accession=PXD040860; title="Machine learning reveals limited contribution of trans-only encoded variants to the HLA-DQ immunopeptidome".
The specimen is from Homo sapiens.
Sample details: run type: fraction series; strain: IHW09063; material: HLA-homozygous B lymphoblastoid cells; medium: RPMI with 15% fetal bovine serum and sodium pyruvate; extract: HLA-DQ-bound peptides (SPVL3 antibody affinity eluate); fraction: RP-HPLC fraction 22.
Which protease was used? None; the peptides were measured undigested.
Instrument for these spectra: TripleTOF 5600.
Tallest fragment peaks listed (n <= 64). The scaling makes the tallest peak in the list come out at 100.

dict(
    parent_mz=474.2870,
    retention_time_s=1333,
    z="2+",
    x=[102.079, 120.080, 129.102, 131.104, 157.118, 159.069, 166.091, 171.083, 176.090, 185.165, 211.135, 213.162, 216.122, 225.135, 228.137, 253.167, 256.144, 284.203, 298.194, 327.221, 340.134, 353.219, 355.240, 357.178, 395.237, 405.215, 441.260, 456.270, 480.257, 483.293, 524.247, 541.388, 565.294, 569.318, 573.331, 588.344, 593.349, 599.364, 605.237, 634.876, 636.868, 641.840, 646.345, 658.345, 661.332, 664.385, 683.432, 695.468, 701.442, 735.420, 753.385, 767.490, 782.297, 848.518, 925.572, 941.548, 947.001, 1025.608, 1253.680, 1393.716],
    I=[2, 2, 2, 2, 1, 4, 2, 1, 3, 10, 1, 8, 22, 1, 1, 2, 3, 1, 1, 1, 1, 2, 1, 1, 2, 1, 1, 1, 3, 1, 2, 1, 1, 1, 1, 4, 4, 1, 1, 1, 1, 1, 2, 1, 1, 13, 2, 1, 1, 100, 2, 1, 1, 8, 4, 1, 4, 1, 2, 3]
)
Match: VIAALRASF (confidence 0.90)
Modifications: none
Elemental formula: C44H74N12O11
Mass error: -0.6 ppm
Share of listed intensity explained: 60%
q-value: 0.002
Protein's organism: Homo sapiens
Neutral mass: 946.559 Da
Residues whose order the peaks leave open: R6-A7
Interpreted peaks: Imm-F = 120.08, y1 = 166.09, a2 = 185.17, b2 = 213.16, b3 = 284.20, b4 = 355.24, y4 = 480.26, y5 = 593.35, y6 = 664.39, b7 = 695.47, y7 = 735.42, y8 = 848.52